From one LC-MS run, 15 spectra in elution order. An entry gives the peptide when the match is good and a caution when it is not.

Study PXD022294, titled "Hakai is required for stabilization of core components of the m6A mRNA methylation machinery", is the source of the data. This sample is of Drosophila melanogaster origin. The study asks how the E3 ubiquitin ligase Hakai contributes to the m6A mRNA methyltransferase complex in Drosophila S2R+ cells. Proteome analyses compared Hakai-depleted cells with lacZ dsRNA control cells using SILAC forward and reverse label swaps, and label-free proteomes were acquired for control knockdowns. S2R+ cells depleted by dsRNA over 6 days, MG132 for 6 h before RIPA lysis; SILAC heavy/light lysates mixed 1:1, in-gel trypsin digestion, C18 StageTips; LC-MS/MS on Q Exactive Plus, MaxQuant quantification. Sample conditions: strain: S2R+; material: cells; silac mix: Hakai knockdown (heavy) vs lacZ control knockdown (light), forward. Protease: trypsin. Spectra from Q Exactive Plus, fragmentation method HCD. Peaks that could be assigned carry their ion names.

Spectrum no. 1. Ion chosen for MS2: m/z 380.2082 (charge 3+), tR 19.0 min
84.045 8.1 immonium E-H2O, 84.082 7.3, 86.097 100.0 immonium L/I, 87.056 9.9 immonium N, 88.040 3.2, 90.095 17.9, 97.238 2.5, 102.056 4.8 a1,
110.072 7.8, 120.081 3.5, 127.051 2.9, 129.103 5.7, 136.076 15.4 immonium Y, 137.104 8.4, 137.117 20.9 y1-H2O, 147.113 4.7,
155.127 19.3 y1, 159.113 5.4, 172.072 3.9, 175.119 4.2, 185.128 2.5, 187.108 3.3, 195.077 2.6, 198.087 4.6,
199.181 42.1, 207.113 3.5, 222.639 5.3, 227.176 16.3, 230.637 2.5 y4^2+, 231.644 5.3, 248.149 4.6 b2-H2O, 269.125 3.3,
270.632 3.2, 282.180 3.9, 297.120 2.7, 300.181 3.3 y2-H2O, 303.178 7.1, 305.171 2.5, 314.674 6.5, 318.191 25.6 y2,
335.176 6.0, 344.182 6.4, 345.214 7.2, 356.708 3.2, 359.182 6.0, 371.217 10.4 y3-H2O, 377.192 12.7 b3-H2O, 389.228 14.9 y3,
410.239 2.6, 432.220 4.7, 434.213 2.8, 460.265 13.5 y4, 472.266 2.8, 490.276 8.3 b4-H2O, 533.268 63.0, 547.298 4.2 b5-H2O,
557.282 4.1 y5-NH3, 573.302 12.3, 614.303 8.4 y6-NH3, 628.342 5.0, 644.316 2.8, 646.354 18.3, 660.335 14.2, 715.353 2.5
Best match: EK(+8)ELGNAAYK(+8) (0.80)

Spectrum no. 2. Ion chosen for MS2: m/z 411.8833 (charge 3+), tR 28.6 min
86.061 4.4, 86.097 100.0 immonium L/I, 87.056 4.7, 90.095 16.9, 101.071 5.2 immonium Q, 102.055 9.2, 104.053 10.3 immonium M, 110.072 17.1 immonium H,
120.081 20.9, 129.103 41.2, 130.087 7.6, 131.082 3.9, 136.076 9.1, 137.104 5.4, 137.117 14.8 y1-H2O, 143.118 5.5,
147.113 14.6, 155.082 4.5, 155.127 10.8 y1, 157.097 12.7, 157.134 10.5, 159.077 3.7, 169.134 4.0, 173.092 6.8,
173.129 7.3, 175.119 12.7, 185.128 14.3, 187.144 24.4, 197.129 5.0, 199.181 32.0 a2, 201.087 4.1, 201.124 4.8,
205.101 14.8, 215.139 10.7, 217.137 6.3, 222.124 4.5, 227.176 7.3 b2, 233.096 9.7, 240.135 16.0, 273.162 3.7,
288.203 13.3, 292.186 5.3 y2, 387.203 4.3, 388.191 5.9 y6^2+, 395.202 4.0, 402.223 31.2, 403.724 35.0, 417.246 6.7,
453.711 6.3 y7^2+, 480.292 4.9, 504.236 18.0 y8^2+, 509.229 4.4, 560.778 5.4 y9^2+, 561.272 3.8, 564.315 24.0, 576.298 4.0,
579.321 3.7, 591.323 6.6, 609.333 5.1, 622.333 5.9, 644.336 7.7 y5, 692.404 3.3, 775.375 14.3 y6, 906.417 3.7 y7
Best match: LLTMMSQHHK(+8) (0.95)
Explained intensity: 35%

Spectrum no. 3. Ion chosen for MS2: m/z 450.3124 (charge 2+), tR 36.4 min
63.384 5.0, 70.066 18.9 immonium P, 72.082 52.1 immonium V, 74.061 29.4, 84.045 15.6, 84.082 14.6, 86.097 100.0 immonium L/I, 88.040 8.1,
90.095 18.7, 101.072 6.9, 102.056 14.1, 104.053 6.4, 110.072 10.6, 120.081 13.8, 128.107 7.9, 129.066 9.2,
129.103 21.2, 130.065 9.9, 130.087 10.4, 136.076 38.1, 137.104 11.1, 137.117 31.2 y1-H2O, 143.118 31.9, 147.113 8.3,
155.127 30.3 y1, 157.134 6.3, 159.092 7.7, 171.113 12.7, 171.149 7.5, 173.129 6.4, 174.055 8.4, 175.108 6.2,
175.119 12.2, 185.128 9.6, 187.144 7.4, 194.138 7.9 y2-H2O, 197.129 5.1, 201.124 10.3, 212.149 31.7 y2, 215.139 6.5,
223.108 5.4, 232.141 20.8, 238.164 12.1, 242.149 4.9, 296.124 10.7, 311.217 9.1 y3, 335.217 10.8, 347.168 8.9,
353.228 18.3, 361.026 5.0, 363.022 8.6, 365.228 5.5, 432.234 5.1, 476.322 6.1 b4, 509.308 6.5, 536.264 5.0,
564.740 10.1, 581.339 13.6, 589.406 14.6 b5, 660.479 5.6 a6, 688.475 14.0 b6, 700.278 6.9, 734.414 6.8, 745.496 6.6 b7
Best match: R(+10)PLVIVGK(+8) (0.98)
Explained intensity: 37%

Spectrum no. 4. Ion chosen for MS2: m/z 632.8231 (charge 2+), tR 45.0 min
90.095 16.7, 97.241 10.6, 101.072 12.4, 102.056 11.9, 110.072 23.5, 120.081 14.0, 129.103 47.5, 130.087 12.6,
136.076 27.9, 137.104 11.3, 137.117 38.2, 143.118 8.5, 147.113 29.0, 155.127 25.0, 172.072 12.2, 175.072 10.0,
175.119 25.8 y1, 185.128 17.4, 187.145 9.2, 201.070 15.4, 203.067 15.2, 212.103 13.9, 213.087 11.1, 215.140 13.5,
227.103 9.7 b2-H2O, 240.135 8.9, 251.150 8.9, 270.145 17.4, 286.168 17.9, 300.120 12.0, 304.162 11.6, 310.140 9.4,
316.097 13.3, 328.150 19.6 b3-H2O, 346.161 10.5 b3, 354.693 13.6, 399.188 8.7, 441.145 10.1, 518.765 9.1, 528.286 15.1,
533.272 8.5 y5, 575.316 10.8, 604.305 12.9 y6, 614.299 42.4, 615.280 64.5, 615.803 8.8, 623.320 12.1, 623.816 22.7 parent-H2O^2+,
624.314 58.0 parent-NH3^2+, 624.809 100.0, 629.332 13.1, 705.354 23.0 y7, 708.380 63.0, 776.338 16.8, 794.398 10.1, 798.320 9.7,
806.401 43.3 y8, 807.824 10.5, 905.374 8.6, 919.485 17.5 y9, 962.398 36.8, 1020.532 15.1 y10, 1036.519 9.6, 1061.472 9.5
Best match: (ac)-TTTITTASSSPR (0.75)

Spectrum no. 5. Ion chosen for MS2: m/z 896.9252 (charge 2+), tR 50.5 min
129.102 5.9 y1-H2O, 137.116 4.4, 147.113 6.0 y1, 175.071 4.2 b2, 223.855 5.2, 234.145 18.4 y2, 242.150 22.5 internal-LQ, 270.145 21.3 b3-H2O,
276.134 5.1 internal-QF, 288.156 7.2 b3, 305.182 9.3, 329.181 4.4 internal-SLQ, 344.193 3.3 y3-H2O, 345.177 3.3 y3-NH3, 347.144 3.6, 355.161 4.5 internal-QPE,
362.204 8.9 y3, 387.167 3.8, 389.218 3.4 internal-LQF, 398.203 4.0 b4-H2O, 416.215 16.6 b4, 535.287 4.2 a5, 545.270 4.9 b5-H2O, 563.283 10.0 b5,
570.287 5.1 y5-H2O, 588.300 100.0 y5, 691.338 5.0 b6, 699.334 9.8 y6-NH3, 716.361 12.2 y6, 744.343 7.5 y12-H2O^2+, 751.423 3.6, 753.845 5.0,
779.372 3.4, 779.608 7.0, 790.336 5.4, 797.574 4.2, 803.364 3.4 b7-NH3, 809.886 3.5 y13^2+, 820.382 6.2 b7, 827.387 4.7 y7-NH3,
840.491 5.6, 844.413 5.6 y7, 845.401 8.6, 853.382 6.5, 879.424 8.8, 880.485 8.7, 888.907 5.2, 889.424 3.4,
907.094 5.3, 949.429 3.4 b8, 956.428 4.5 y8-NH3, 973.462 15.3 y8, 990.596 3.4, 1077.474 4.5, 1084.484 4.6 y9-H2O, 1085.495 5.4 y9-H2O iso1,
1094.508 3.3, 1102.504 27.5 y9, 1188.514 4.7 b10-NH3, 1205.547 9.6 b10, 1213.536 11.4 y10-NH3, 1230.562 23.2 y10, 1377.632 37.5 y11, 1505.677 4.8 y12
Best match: SSLQFQEQ(deam)QQPEQSK (0.70); SSLQFQEQQ(deam)QPEQSK (0.25)
Too few site-determining ions to place the modification firmly.

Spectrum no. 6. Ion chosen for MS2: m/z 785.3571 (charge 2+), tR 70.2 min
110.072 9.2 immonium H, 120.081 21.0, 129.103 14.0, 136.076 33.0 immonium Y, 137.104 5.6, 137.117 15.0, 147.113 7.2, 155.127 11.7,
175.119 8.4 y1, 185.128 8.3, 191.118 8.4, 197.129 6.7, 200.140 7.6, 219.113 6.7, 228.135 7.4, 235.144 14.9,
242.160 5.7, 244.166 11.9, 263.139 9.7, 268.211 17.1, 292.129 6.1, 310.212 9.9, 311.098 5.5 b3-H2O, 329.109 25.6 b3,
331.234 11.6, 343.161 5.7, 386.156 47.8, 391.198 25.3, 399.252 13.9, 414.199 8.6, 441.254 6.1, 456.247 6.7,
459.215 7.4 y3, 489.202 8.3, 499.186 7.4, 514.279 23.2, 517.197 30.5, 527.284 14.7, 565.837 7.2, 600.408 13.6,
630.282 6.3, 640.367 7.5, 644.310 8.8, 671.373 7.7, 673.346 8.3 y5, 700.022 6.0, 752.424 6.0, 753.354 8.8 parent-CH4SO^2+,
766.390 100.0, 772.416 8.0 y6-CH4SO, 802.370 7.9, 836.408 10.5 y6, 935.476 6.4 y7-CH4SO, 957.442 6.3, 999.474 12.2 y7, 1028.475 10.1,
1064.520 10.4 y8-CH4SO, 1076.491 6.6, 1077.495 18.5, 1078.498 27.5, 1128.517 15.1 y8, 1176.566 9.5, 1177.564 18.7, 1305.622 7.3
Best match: (ac)-GNDIEYYTIHM(ox)R (0.65)

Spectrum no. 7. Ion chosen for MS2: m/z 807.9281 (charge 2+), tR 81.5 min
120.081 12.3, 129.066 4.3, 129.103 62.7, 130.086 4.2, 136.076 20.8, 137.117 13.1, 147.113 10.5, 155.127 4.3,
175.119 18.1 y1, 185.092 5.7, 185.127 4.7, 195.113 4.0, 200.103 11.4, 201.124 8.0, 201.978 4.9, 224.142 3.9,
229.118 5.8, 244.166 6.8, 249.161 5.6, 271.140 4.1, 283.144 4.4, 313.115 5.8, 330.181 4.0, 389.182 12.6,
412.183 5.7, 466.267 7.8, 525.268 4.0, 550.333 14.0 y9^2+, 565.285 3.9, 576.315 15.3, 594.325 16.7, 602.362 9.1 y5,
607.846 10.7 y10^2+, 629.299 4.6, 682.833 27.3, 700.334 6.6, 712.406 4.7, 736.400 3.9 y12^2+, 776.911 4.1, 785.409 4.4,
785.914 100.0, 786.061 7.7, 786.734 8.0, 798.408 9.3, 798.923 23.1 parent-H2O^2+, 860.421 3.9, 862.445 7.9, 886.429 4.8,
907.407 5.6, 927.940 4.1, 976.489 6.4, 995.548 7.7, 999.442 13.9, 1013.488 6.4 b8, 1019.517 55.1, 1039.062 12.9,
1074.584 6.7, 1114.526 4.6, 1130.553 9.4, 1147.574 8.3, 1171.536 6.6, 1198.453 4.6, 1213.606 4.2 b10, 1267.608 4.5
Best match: (ac)-TQEDRVIETVVQR (0.40)

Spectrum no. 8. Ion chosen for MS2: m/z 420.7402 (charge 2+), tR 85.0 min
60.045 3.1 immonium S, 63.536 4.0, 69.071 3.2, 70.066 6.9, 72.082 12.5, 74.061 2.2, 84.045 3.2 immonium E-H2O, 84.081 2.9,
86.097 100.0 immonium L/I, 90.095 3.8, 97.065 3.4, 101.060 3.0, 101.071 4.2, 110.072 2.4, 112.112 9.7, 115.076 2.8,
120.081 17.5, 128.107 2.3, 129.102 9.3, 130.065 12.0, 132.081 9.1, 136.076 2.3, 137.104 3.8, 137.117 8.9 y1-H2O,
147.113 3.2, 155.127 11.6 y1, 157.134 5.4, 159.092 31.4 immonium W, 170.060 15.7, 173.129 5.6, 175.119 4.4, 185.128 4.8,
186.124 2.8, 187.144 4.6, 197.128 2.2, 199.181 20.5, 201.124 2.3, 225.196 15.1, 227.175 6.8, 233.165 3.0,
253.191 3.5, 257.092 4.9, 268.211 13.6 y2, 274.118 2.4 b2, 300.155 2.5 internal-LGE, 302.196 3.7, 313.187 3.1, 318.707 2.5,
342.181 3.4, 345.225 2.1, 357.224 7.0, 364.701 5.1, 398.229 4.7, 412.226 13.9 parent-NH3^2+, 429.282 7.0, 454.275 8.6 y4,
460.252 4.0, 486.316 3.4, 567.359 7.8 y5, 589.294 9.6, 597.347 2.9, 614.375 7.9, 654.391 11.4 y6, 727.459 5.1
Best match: WSLGELK(+8) (0.80)

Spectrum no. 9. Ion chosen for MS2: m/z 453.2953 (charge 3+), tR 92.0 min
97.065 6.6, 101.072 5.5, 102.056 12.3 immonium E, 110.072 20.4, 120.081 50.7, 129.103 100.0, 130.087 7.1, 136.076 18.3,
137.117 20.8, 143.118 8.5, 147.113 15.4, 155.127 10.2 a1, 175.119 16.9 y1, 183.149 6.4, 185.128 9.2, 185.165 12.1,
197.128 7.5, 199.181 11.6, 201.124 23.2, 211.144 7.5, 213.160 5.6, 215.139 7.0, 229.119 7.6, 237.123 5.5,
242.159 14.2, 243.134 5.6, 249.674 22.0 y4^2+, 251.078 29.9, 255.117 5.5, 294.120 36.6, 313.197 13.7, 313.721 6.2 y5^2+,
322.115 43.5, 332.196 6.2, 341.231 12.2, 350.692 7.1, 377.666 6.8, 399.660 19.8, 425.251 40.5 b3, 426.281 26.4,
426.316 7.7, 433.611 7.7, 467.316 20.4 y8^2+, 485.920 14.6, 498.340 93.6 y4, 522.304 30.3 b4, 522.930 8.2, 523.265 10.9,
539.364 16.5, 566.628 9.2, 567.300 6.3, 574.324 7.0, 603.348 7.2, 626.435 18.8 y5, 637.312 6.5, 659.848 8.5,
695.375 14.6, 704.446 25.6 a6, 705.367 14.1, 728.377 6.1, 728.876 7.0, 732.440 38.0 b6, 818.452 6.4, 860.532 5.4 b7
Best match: (+26)-RLEPPIKPLLR (0.50)

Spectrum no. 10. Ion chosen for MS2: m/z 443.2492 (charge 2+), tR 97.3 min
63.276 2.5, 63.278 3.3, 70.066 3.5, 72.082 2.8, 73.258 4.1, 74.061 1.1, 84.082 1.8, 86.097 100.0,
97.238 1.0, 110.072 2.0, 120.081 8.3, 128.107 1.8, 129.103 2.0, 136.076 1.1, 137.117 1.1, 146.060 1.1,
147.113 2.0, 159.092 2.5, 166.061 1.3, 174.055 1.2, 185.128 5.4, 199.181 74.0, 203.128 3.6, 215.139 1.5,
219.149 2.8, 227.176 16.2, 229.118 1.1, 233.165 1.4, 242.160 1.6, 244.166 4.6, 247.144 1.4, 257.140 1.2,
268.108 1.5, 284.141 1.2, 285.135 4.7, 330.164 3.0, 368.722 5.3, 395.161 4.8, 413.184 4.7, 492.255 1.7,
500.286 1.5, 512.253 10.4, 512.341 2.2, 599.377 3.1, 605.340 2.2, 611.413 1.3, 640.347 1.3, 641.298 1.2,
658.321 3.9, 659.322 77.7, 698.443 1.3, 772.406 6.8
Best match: none found

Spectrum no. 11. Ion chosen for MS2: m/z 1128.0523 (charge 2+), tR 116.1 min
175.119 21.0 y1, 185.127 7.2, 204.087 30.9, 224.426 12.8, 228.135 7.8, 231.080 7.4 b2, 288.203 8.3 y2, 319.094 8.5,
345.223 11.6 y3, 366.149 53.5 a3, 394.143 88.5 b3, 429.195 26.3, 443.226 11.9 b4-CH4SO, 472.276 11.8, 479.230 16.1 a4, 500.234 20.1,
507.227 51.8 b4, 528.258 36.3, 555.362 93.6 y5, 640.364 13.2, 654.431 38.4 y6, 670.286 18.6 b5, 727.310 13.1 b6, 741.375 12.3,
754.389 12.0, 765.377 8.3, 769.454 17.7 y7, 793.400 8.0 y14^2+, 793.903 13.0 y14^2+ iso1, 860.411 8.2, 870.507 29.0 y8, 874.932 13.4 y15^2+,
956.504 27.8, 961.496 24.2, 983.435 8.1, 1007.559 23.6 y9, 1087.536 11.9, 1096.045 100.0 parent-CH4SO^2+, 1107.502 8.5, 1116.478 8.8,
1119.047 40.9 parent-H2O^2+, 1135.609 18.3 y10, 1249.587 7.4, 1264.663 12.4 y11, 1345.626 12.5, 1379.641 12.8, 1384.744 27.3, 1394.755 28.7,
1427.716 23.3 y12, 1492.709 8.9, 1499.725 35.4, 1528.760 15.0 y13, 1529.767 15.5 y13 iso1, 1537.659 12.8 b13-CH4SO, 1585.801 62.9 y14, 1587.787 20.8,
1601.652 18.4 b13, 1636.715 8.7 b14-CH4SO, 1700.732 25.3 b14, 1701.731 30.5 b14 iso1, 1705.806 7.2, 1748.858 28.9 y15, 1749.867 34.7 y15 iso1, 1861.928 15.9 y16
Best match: (+26)-M(ox)GYLYGTYEQHTDVPLGIR (0.90)
Explained intensity: 68%

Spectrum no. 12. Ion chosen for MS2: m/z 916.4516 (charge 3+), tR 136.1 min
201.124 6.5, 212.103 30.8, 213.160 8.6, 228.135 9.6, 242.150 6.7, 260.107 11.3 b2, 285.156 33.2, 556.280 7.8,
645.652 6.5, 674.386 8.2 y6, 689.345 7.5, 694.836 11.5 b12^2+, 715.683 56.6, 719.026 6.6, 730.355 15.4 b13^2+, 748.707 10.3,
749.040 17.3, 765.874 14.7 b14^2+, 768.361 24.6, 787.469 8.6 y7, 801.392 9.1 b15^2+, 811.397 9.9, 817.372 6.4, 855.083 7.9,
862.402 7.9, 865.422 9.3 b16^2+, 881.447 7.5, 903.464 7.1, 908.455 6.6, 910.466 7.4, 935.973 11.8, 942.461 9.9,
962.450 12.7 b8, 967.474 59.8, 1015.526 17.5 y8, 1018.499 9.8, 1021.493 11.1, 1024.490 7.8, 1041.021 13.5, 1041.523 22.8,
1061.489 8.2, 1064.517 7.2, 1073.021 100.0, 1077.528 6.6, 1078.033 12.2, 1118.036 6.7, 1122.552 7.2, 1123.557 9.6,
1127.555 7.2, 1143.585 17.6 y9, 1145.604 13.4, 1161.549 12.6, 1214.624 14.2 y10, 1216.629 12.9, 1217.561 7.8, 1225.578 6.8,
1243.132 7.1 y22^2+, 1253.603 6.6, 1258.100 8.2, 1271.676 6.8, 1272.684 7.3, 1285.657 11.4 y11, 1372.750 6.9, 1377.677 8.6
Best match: MQLSEHVHPSLEAAAQC(nem)IELSVAR at M+3 (0.90)
Explained intensity: 19%

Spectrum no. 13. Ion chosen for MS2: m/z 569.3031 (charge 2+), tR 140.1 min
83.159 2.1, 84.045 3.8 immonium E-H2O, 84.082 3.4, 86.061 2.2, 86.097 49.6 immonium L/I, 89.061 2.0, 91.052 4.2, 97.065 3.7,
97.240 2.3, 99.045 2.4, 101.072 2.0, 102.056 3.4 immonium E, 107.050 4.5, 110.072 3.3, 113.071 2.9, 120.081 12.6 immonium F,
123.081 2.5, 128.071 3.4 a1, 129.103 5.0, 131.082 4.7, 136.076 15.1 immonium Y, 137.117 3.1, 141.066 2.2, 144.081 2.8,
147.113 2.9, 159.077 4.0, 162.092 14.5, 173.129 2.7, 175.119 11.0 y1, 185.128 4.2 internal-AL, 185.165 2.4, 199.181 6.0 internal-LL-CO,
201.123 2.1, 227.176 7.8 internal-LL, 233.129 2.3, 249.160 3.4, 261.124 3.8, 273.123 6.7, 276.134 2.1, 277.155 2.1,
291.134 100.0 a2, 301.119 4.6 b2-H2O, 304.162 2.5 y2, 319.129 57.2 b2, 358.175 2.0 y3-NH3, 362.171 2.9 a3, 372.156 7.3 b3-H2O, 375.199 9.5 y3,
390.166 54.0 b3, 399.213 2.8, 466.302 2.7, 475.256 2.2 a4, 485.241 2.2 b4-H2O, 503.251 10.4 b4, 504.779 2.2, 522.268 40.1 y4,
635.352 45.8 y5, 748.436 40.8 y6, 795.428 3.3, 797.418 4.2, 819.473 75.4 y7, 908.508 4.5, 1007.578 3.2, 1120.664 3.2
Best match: (+26)-EYALLFAER (0.60)

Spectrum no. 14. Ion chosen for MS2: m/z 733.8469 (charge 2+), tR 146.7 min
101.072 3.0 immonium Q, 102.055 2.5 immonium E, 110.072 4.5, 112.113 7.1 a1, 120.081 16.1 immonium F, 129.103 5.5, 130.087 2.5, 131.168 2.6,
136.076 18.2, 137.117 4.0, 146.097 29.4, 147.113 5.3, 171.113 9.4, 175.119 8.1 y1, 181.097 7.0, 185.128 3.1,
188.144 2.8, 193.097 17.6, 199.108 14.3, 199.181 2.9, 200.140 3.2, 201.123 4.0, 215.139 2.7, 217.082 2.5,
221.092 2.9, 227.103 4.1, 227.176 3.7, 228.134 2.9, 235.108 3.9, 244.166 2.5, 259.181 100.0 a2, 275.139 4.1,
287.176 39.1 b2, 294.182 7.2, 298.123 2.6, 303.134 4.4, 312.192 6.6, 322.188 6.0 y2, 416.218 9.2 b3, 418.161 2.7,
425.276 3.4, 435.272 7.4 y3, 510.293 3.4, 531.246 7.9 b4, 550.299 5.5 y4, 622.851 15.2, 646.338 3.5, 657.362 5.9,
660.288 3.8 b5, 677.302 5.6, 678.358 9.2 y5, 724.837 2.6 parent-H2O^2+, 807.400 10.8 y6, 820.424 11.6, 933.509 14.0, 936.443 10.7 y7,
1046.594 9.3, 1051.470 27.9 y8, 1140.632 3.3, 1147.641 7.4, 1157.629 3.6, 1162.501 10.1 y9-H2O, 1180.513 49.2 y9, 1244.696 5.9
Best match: (+26)-LFEDEEQDLFR (0.40)

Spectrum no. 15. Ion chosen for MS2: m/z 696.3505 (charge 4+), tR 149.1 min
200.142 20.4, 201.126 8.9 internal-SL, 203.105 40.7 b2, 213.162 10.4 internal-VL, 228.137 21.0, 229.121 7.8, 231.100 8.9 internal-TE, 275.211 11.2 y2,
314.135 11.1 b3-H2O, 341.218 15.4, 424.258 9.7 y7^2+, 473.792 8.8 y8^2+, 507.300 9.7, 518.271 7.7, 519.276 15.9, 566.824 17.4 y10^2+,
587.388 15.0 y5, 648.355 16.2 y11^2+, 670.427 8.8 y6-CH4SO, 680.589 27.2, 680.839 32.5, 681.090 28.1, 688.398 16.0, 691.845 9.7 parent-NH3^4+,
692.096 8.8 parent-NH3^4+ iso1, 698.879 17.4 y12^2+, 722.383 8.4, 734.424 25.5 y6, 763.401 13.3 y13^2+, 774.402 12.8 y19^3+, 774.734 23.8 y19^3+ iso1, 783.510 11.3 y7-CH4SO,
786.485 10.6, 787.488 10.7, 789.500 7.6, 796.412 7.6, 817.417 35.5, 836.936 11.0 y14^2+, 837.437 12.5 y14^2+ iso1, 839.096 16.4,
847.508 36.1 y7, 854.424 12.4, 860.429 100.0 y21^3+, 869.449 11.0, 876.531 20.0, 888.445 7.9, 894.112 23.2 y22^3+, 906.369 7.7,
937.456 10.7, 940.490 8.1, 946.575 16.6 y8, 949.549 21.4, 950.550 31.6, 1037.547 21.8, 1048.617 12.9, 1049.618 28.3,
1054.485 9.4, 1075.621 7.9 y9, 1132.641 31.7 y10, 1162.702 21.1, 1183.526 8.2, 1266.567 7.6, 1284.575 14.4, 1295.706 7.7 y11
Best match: TTEESLREYFETYGEVLM(ox)AQIKK at M+1 (0.99)
Explained intensity: 49%